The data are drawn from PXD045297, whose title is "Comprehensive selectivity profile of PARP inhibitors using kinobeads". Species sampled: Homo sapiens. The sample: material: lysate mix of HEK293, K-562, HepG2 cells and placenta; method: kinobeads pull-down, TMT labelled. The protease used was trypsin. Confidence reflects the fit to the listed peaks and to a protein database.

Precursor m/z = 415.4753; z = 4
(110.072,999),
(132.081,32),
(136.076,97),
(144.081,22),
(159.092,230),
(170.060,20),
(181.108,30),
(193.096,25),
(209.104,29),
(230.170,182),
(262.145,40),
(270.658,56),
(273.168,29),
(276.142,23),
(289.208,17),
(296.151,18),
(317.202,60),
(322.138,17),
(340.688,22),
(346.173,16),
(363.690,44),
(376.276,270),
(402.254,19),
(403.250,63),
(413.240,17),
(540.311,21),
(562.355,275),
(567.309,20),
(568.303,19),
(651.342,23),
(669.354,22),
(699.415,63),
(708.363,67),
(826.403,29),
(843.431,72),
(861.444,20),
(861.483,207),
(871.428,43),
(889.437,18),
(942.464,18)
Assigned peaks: y1 +K[+229.1629] 376.28, y2 +W 562.36, y3 +H 699.42, b1 +[+229.1629]-S 317.20, b3 +NH 568.30, b4 +T 669.35, b5++ +G 363.69, b6 +Y 889.44, y2-NH3++ 273.17, b3-NH3++ 276.14, b4-H2O 651.34, b5-H2O 708.36, b6-H2O 871.43, b7-H2O 942.46, a1 289.21, a2 403.25, a3 540.31, a6 861.44, internal AH-CO 181.11, internal AH 209.10, internal TGY 322.14, immonium H 110.07, immonium Y 136.08, immonium W 159.09, cleaved tag 230.17
Leading candidate: [+229.1629]-SNHTGYAHWK[+229.1629], confident
Modified residues: a TMT 6/10/11-plex tag on the N-terminus and a TMT 6/10/11-plex tag on K10 | Calculated mass: 1657.8731 Da | Error: -0.6 ppm | Bond coverage: 8 of 9 | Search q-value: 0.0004 | Organism: Homo sapiens | Cleavage: one end was not made by the enzyme | Residues whose order the peaks leave open: N2-H3